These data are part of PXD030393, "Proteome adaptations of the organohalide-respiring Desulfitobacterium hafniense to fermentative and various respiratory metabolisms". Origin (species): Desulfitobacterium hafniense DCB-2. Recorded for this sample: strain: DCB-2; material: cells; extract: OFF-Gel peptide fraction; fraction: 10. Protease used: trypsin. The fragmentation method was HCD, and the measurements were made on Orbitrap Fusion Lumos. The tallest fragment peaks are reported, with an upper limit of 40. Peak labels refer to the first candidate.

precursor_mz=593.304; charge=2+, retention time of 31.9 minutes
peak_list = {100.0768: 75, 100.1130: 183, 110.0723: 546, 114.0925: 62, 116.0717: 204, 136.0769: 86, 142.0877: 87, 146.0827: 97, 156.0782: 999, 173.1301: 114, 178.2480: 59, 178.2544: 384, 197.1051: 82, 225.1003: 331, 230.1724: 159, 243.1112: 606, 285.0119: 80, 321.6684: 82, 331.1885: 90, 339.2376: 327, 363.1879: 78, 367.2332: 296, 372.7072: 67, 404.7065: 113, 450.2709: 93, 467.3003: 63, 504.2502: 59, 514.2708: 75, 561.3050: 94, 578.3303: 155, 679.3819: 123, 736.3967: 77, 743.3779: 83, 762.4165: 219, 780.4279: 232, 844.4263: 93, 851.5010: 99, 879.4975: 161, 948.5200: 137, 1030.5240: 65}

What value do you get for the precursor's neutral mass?
The calculation (m/z − 1.00728) × 2 returns 1184.593 Da.

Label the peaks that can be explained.
156.0782 y1+, 243.1112 y2+, 110.0723 Imm-H, 225.1003 y2-H2O+, 339.2376 a1+, 367.2332 b1+, 780.4279 b5-CH4SO+, 879.4975 b6-CH4SO+, 230.1724 tag ion, 578.3303 b3-CH4SO+, 679.3819 b4-CH4SO+, 561.3050 precursor-CH4SO++, 844.4263 b5+, 450.2709 b2-CH4SO+, 743.3779 b4+, 363.1879 b4-H2O++, 514.2708 b2+, 1030.5240 b7+

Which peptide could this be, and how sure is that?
{"[TMT6plex]-HM[Oxidation]QTTVSH": 0.99}

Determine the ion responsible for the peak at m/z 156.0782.
m/z 156.0782: y1+, the last residue (H), charge 1+.

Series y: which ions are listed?
y1 and y2.

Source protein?
FAD-dependent pyridine nucleotide-disulphide oxidoreductase (Dhaf_3154, B8G1C4), residues 258 to 265.

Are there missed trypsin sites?
No.